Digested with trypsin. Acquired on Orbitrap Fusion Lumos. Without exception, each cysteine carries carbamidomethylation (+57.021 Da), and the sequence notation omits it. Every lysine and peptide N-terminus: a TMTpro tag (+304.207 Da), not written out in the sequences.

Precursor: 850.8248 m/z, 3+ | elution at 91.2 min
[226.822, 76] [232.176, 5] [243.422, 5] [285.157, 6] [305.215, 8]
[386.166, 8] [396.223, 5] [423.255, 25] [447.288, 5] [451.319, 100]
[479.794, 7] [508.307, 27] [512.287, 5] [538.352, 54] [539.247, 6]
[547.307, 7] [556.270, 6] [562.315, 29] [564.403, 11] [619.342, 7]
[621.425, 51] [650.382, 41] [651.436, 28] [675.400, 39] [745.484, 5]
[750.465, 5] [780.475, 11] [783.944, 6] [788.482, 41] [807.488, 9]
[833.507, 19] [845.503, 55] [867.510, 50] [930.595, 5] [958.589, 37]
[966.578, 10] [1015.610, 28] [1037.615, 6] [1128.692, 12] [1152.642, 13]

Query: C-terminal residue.
That is lysine (K).

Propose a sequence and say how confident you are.
AADIIGIGINGVDAVSELSK [0.99]

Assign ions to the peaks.
| m/z | ion |
|---|---|
| 451.319 | y1 |
| 845.503 | b6 |
| 538.352 | y2 |
| 867.510 | y5 |
| 788.482 | b5 |
| 675.400 | b4 |
| 958.589 | b7 |
| 562.315 | b3 |
| 1015.610 | b8 |
| 651.436 | y3 |
| 1152.642 | y8 |
| 1128.692 | b9 |
| 780.475 | y4 |
| 966.578 | y6 |
| 386.166 | NGVD internal |
| 305.215 | cleaved tag |
| 1037.615 | y7 |
| 285.157 | GIN internal |
| 930.595 | a7 |
| 447.288 | b2 |

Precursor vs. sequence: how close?
The mass error is -1.4 ppm, as the calculated m/z is 850.8260.

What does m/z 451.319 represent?
m/z: 451.319 | Ion: y1 | Description: the last residue (K), charge 1+

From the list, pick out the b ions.
b2, b3, b4, b5, b6, b7, b8 and b9.

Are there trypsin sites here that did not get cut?
Zero missed sites.